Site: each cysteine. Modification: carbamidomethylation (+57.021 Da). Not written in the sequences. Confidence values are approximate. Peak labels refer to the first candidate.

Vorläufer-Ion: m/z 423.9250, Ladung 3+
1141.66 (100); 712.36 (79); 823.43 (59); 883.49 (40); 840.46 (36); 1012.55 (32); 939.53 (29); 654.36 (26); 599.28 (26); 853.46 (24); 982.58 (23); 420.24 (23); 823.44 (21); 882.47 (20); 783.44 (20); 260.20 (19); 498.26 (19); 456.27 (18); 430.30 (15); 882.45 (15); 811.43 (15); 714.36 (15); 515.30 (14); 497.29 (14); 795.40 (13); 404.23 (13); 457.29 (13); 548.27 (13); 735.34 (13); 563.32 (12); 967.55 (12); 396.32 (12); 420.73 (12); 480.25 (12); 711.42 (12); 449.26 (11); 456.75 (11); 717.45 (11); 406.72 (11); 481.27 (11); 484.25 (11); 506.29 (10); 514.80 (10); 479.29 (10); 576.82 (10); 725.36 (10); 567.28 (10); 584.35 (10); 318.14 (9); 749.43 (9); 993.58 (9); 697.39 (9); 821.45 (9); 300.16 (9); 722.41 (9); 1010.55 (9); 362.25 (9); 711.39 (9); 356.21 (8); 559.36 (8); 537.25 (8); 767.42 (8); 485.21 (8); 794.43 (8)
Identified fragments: 260.20 y2, 356.21 b6++, 420.73 b7++, 430.30 y4, 484.25 int. RPTQ[Deamidated], 514.80 y9++, 711.42 b6, 823.43 b7-NH3, 840.46 b7, 939.53 b8, 1010.55 b9, 1141.66 y10
Proposed peptides:
* KLDRPTQ[Deamidated]VALK, probability 0.65
* KLDRPTQ[Deamidated]VAIK, probability 0.20
The sequence fits with Ile and with Leu.
Neutral mass: 1268.753 Da

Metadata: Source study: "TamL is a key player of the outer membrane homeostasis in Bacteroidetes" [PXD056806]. This one is from Flavobacterium johnsoniae. Sample conditions: medium: CYE medium. The proteins had been digested by trypsin. The mass spectrometer was timsTOF Pro.